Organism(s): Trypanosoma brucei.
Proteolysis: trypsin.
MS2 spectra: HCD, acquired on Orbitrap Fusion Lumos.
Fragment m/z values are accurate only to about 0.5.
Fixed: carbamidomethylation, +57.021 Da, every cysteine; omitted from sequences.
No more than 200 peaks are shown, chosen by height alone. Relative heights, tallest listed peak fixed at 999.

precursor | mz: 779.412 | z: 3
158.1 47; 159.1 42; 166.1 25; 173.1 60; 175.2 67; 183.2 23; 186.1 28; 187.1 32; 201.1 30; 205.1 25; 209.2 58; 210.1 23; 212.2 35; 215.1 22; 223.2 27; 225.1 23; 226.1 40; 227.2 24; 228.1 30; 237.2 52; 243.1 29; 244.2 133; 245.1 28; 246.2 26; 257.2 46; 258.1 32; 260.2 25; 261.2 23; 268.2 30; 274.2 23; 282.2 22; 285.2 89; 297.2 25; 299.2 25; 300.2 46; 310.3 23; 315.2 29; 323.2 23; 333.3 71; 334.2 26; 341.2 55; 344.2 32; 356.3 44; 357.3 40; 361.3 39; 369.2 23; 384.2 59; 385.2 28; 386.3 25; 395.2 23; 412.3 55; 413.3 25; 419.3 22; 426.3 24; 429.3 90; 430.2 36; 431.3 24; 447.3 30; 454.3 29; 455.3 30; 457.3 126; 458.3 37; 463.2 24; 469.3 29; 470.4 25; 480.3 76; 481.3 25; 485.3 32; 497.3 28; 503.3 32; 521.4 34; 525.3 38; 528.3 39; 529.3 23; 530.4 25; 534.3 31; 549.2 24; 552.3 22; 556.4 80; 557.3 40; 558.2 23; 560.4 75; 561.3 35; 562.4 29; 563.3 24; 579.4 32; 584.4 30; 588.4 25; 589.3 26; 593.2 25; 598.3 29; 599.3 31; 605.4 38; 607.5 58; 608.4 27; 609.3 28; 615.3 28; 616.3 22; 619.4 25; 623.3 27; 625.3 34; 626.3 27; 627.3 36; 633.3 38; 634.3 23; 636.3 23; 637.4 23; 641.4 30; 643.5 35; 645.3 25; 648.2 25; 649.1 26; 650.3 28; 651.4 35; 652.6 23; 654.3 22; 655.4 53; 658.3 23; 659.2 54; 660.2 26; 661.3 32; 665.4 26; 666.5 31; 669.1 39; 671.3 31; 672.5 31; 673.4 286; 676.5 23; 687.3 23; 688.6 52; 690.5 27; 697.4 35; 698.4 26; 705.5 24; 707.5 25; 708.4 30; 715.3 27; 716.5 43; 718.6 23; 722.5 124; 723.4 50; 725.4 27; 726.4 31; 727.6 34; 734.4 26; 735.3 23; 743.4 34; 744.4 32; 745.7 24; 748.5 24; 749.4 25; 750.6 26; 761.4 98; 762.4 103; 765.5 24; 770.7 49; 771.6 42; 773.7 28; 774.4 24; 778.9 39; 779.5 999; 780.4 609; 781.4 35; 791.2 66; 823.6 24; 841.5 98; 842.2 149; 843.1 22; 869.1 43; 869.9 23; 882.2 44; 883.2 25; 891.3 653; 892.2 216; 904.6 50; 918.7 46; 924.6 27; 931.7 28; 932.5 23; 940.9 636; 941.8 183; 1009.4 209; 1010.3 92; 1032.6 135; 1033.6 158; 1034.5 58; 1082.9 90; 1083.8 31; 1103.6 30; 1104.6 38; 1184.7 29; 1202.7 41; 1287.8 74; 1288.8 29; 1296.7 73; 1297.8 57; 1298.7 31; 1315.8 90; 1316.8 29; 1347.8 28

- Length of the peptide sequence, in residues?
  Residues: 21.

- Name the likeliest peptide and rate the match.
  TAFHVVTQRPGFATTPYTVSR
Confidence: 99%

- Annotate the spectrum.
  175.2,y1
361.3,y3
625.3,y5
722.5,y6
823.6,y7
412.3,y7++
924.6,y8
1296.7,y12
791.2,y14++
841.5,y15++
891.3,y16++
940.9,y17++
1009.4,y18++
673.4,y18+++
1082.9,y19++
173.1,b2
457.3,b4
556.4,b5
655.4,b6
244.2,y2-H2O
607.5,y5-H2O
560.4,b10-H2O++
429.3,a4
458.3,b4 iso1
557.3,b5 iso1
723.4,y6 iso1
1297.8,y12 iso1